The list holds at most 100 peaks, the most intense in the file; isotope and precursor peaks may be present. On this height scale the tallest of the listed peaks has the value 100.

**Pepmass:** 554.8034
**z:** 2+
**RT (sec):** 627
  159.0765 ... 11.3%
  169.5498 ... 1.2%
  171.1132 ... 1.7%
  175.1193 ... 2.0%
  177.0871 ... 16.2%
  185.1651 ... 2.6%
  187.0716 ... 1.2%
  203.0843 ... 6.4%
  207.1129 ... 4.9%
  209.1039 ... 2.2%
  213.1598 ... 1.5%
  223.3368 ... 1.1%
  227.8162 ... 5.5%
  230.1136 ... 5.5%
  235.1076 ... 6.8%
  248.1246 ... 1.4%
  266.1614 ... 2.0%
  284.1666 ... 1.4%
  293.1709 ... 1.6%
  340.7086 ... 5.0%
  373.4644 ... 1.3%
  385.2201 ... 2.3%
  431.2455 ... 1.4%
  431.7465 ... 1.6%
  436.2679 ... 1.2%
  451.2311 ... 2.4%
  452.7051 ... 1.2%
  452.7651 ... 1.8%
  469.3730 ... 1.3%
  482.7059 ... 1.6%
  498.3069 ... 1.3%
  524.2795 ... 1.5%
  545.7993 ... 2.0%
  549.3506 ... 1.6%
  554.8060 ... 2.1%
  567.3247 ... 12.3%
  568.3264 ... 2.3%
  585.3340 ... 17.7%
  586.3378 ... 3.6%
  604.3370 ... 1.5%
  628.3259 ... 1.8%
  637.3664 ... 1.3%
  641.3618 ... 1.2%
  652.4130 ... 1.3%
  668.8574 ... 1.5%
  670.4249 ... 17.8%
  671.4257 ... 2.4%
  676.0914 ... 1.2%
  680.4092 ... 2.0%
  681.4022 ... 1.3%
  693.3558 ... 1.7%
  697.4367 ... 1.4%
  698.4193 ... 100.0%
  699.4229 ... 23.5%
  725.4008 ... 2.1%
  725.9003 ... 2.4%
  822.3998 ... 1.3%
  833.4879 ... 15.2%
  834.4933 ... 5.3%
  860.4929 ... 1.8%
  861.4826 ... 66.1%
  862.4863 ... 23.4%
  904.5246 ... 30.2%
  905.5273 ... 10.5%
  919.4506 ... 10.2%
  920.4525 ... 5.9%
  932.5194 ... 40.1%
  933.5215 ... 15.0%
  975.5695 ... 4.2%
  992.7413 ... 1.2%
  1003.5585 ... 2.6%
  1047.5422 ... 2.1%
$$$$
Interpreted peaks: y2 (177.0871); y3 (248.1246); b3 (385.2201); b4 (498.3069); b5 (585.3340); b5^2 (293.1709); b6 (698.4193); b7 (861.4826); b7^2 (431.2455); b8 (932.5194); b9 (1003.5585); y2-H2O (159.0765); y3-H2O (230.1136); b5-H2O (567.3247); b5-H2O^2 (284.1666); b6-H2O (680.4092); b6-H2O^2 (340.7086); a6 (670.4249); a7 (833.4879); a8 (904.5246); a9 (975.5695); parent-H2O^2 (545.7993); parent^2 (554.8060); YA-CO internal (207.1129); YA internal (235.1076); b5-H2O+i (568.3264); b5+i (586.3378); a6+i (671.4257); b6+i (699.4229); a7+i (834.4933); b7+i (862.4863); a8+i (905.5273); b8+i (933.5215)
Candidates: {"RVEISIYAAS": 0.99}
Theoretical neutral mass: 1107.5924 Da
Error: -0.2 ppm
Bond coverage: 7 of 9
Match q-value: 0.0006

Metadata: Digest: trypsin. For these measurements the instrument was Orbitrap Exploris 240.